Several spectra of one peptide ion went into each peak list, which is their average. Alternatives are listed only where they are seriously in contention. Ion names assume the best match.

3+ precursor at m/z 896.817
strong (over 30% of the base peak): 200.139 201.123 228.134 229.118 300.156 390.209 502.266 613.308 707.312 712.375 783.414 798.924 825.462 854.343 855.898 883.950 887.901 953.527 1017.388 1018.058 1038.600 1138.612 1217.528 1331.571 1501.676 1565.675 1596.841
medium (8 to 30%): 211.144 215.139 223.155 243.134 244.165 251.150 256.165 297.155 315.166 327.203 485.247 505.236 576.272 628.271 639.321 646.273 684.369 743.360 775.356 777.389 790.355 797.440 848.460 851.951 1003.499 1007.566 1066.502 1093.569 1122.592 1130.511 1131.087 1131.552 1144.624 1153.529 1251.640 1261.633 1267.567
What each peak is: 201.123 is a2, 228.134 is LGG internal, 229.118 is b2, 300.156 is b3, 502.266 is y4, 639.321 is y5, 798.924 is y14^2, 848.460 is y15^2, 953.527 is y17^2, 1007.566 is y9, 1138.612 is y22^2, 1144.624 is y10, 1596.841 is y14
Peptide call: DIALGGQGAPLVPAFHHALLAHPTER
Estimated confidence: 90%
Alternatives: none
Modifications: none; Formula: C122H190N36O33; Bond coverage: 10 of 25; Species: Escherichia coli; Stretches of unproven order: D1-I2, G5-A9, P10-L11, P13-H16, A18-A21, P23-R26

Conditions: The origin of the sample is Escherichia coli. Fragmentation = HCD.